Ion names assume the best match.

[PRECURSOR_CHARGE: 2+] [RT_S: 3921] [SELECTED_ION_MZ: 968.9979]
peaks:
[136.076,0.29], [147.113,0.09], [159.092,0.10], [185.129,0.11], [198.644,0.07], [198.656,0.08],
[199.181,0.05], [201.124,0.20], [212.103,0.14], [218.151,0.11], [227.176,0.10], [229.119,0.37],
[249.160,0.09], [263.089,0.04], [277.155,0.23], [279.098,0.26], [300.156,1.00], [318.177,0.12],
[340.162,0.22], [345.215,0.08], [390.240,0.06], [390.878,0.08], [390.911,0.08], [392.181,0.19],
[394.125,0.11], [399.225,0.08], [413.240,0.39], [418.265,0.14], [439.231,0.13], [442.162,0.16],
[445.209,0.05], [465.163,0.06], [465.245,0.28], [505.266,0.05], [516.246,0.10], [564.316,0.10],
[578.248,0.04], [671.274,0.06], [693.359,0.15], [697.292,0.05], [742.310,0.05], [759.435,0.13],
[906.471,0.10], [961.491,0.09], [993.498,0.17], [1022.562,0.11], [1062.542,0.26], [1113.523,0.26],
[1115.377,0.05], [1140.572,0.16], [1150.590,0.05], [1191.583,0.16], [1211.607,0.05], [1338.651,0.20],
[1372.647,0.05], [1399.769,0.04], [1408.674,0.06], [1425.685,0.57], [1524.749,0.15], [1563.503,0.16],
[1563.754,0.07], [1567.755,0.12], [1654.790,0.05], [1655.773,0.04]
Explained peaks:
| m/z | ion |
|---|---|
| 147.11 | y1 +K |
| 218.15 | y2 +A |
| 418.27 | y4 +TV |
| 759.44 | y7 +NNI |
| 961.49 | y9 +SD |
| 1062.54 | y10 +T |
| 1191.58 | y11 +E |
| 1338.65 | y12 +F |
| 1425.69 | y13 +S |
| 1524.75 | y14 +V |
| 229.12 | b2 +DI |
| 300.16 | b3 +A |
| 413.24 | b4 +L |
| 201.12 | a2 |
| 185.13 | internal IA |
Possible peptides:
1) DIALVSFETSDNNITVAK (prob. 99%)
Formula: C84H137N21O31
Monoisotopic mass: 1935.9789 Da
Mass error: +1.2 ppm
Explained intensity: 43%
Cleavages seen: 12 of 17
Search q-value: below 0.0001
Source protein: Do family serine endopeptidase (FUT82_02860, A0A0B7GXS8)
Position in protein: 173-190
Neutral mass: 1935.981 Da
Residues the ladder does not order: D1-I2, S10-D11, N12-I14, T15-V16
Likely co-fragmented peptide: GEPNQVIFVGHASPVC[Carbamidomethyl]AFSNVEVFGGGK (3+, m/z 968.48): y4 318.18, y5 465.25, y6 564.32, y7 693.36, y9 906.47, y10 993.50, y11 1140.57, y12 1211.61, y15 1567.76, y16 1654.79

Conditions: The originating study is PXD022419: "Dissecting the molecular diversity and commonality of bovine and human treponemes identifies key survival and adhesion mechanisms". Recorded for this sample: organism: Treponema phagedenis; material: cell pellet. Digestion of the proteins employed trypsin. Data acquired on Q Exactive.